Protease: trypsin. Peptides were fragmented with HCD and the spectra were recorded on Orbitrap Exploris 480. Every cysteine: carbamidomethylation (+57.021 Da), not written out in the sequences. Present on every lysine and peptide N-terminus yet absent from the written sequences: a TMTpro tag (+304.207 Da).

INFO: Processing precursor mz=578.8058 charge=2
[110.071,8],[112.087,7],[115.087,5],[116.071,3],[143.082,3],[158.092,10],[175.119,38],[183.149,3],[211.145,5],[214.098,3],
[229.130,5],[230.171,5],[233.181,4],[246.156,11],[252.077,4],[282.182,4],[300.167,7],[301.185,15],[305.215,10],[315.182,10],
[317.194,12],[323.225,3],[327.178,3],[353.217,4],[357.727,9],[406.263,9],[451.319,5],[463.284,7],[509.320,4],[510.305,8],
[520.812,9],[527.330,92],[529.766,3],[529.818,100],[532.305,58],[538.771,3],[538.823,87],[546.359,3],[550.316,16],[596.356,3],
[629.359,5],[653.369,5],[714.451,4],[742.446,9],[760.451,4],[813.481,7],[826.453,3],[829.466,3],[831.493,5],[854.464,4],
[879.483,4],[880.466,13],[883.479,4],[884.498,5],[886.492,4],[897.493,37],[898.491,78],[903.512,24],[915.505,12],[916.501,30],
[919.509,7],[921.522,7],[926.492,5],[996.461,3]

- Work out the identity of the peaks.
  {"y1": 175.12, "y2": 246.16, "y3": 317.19, "y5": 527.33, "b1": 406.26, "b2": 463.28, "y1-NH3": 158.09, "y2-NH3": 229.13, "y3-NH3": 300.17, "y5-NH3": 510.31, "y6-H3PO4": 596.36, "y7-H3PO4": 653.37, "b3-H3PO4": 532.31, "b4-H3PO4": 629.36, "b5-H3PO4": 742.45, "b6-H3PO4": 813.48, "precursor-H3PO4²⁺": 529.82, "AA-CO internal": 115.09, "AA internal": 143.08, "PL-CO internal": 183.15, "PL internal": 211.15, "PLA internal": 282.18, "PLAA internal": 353.22, "immonium R-NH3": 112.09, "whole tag": 305.22}

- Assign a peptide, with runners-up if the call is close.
  * TGS[+79.9663]PLAAR (high, 99%)

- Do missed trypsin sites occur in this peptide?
  None were missed.

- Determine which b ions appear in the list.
  b1 and b2.

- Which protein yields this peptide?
  Interferon-induced helicase C domain-containing protein 1 (IFIH1, Q9BYX4), residues 86 to 93.

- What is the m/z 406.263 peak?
  Assignment for m/z 406.263: b1, i.e. the first residue (T), charge 1+.